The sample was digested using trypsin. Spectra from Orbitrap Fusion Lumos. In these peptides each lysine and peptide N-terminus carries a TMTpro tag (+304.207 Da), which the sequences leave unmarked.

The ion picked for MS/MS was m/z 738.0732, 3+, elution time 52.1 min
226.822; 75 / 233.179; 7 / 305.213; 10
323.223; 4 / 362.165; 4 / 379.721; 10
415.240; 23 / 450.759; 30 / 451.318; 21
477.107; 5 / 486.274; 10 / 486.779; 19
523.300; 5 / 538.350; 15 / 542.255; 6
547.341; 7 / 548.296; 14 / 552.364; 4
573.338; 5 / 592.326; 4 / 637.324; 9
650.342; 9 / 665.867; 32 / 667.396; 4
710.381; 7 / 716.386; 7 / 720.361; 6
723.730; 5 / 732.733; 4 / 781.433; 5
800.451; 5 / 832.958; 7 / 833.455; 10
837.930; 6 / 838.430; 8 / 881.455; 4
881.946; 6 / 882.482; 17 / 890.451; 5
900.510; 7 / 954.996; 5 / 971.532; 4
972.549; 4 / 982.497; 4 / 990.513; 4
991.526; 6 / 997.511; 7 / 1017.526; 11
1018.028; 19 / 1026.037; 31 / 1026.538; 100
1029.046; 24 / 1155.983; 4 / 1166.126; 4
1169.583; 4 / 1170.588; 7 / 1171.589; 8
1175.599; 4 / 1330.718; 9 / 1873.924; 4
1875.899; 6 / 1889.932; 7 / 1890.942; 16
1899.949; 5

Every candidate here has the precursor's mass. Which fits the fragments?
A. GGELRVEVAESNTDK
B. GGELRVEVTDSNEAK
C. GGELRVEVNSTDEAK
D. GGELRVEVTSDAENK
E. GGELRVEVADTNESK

Answer: E
b and y ions matched: 9 for A, 5 for B, 5 for C, 5 for D and 14 for E.

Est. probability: 99%
Fragment ions: 451.318 = y1, 538.350 = y2, 667.396 = y3, 781.433 = y4, 882.482 = y5, 997.511 = y6, 832.958 = y12^2, 548.296 = b3, 523.300 = b7^2, 1330.718 = b10, 665.867 = b10^2, 716.386 = b11^2, 837.930 = b13^2, 881.455 = b14^2, 800.451 = b5-NH3, 305.213 = whole tag, 833.455 = y12^2 13C, 838.430 = b13^2 13C